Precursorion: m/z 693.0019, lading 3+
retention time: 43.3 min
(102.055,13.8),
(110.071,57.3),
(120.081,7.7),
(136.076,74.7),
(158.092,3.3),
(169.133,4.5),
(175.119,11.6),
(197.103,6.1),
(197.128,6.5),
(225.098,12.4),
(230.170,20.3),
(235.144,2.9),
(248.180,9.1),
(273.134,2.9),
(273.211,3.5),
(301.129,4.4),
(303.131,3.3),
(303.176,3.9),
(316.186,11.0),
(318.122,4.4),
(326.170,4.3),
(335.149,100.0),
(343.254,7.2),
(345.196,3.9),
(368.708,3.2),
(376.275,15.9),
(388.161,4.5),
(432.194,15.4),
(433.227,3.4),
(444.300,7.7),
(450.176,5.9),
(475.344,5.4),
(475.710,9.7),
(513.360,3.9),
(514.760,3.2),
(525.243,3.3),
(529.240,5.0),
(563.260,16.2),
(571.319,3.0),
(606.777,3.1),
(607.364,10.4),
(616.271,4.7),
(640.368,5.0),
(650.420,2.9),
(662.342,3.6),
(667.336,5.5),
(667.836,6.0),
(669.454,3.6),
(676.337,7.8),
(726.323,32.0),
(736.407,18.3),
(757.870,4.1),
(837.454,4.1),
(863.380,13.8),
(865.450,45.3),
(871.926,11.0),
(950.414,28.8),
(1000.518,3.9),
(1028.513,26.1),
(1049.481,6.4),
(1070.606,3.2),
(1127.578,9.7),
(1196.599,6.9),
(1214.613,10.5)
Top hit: (tmt)-LTYEEYVSHYLDC(cam)R, probability 99%
Modifications: a TMT 6/10/11-plex tag on the N-terminus and carbamidomethylation on C13; Elemental formula: C90[13C]4H138N21[15N]O29S; Precursor mass error: +0.6 ppm; Matched intensity: 84%; Cleavages seen: 13 of 13; Protein's organism: Oceanidesulfovibrio marinus; Residues the ladder does not order: none
Peak labels:
175.12	y1
335.15	y2
450.18	y3
563.26	y4
726.32	y5
863.38	y6
432.19	y6²⁺
950.41	y7
475.71	y7²⁺
1049.48	y8
525.24	y8²⁺
606.78	y9²⁺
343.25	b1
444.30	b2
607.36	b3
736.41	b4
865.45	b5
1028.51	b6
1127.58	b7
1214.61	b8
676.34	b9²⁺
757.87	b10²⁺
871.93	b12²⁺
158.09	y1-NH3
318.12	y2-NH3
1196.60	b8-H2O
667.34	b9-H2O²⁺
837.45	a5
1000.52	a6
197.10	internal SH-CO
225.10	internal SH
273.13	internal HY-CO
301.13	internal HY
388.16	internal SHY
529.24	internal HYLD
102.06	immonium E
110.07	immonium H
136.08	immonium Y
230.17	cleaved tag
667.84	b9-H2O²⁺+i

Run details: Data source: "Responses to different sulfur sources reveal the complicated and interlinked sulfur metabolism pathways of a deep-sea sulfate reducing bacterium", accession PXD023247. The sample was obtained from Oceanidesulfovibrio marinus. Recorded for this sample: run type: fraction series; strain: CS1; material: cells. The proteins underwent trypsin digestion. Mass spectrometer Q Exactive Plus, fragmentation HCD.